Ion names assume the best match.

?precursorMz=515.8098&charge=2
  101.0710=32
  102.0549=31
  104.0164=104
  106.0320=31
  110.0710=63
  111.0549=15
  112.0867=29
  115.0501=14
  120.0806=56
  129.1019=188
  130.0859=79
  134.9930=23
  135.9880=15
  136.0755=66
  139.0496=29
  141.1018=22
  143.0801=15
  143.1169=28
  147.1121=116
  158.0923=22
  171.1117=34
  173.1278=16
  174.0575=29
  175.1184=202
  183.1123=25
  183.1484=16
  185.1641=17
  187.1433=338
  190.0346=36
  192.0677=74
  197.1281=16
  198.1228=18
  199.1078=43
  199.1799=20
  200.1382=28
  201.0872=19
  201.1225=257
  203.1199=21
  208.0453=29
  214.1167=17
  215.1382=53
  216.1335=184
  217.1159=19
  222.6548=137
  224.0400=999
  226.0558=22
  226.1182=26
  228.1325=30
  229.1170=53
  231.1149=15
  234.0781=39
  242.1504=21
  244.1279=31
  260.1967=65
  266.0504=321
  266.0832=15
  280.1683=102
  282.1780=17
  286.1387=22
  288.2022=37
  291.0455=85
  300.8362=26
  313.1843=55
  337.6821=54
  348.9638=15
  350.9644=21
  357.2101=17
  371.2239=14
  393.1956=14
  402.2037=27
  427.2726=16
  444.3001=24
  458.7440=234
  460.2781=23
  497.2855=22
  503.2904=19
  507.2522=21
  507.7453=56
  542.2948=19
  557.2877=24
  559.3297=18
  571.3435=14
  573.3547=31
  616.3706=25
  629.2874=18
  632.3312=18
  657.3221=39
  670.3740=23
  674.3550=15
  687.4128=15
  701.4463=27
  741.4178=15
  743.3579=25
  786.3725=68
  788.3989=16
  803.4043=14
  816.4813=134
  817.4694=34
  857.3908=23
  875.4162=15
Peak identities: 147.11: y1; 260.20: y2; 460.28: y4; 573.35: y5; 701.45: y6; 816.48: y7; 215.14: b2; 571.34: b5; 129.10: y1-H2O; 130.09: y1-NH3; 371.22: y3-H2O; 197.13: b2-H2O; 313.18: b6-NH3++; 187.14: a2; 102.05: imm E
ID: TIDKLAELK (near certain)
PTMs: none
Chemical formula: C46H83N11O15
Monoisotopic mass: 1029.6070 Da
Intensity explained: 20%
Bond coverage: 6 of 8
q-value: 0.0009

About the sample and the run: Digestion of the proteins employed trypsin. Run on Q Exactive HF.